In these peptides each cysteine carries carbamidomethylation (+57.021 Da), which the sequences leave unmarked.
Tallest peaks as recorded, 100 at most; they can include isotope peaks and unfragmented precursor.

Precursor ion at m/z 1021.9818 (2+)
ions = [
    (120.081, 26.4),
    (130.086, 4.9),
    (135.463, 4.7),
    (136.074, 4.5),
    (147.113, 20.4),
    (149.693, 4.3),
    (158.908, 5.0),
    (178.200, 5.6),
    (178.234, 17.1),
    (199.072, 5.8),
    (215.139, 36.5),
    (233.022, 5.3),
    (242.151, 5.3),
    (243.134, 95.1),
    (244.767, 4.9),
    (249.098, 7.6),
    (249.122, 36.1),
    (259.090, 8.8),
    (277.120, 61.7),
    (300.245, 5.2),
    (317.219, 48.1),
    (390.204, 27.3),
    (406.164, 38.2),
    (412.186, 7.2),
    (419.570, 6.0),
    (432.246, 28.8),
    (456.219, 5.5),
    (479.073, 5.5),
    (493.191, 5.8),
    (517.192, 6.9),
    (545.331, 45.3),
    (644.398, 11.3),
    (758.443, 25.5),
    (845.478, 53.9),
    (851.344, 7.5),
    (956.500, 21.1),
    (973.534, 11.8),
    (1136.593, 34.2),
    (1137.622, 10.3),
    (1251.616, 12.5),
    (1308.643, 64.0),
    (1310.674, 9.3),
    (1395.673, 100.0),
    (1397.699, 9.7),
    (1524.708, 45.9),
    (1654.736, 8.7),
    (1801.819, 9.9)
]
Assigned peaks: y1 = 147.113, y3 = 317.219, y4 = 432.246, y5 = 545.331, y6 = 644.398, y7 = 758.443, y8 = 845.478, y9 = 973.534, y10 = 1136.593, y11 = 1251.616, y12 = 1308.643, y13 = 1395.673, y14 = 1524.708, b2 = 243.134, b3 = 390.204, y1-NH3 = 130.086, y9-NH3 = 956.500, a2 = 215.139, EF-CO internal = 249.122, EF internal = 277.120, EFE internal = 406.164, FEES internal = 493.191, immonium F = 120.081, immonium Y = 136.074
ID: IEFEESGDYQSNVLDGLK (prob. 99%)
Calculated monoisotopic mass: 2041.9480 Da | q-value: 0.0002 | Precursor neutral mass: 2041.949 Da | Order taken from the database: I1-E2, G16-L17

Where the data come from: The study's record names Spodoptera frugiperda and Trichoplusia ni. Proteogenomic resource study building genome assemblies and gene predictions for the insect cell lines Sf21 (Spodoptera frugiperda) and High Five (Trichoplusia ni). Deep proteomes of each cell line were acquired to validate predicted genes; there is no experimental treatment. The proteins were cleaved with trypsin. Processing: isotope clusters collapsed and converted to charge 1; other peaks left as measured.